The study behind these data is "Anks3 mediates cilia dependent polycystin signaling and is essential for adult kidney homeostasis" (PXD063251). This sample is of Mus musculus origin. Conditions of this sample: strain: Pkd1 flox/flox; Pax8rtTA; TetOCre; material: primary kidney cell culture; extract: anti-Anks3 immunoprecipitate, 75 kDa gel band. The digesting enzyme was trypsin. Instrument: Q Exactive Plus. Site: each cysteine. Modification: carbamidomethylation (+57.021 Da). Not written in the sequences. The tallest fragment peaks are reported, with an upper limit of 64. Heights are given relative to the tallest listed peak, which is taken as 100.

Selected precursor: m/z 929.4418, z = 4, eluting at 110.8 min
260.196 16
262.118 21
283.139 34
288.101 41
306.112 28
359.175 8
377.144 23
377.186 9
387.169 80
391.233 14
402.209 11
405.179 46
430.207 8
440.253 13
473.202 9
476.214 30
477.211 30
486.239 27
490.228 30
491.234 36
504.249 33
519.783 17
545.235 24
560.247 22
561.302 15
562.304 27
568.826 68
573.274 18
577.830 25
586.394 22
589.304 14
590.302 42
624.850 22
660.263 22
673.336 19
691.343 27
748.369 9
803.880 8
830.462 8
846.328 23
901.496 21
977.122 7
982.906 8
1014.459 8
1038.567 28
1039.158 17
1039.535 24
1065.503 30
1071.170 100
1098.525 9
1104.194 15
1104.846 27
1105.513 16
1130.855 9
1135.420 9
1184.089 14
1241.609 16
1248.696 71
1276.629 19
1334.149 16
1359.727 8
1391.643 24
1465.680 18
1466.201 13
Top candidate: M[+15.9949]ASVVPGQFDDADSSDSENKELQPIHAEDGGVLLK (prob. 90%)
Formula: C157H248N42O60S
Matched intensity: 50%
Bond coverage: 13 of 34
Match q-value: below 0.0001
Protein match: Serine/threonine-protein kinase RIO1 (Riok1, Q922Q2)
Neutral mass: 3713.738 Da
Residues whose order the peaks leave open: M1-S3, P6-Q8, A12-Q23, P24-I25, E28-D29, G30-L33, L34-K35
Labelled peaks: y30 3+ = 1071.170 | b4-H2O = 387.169 | y12 = 1248.696 | b4 = 405.179 | b3-H2O = 288.101 | int(PGQ) = 283.139 | b5 = 504.249 | b3 = 306.112 | y10 = 1038.567 | b5-H2O = 486.239 | y26 2+ = 1391.643 | int(PGQFD) = 545.235 | y12 2+ = 624.850 | y6 = 586.394 | int(PGQFDD) = 660.263 | y9 = 901.496 | y24 2+ = 1276.629 | y10 2+ = 519.783 | y2 = 260.196 | y25 2+ = 1334.149 | y31 3+ = 1104.194 | b5-CH4SO = 440.253 | a4 = 377.186 | int(PGQF) = 430.207 | y13-NH3 = 1359.727 | y8 = 830.462 | y27 3+ = 977.122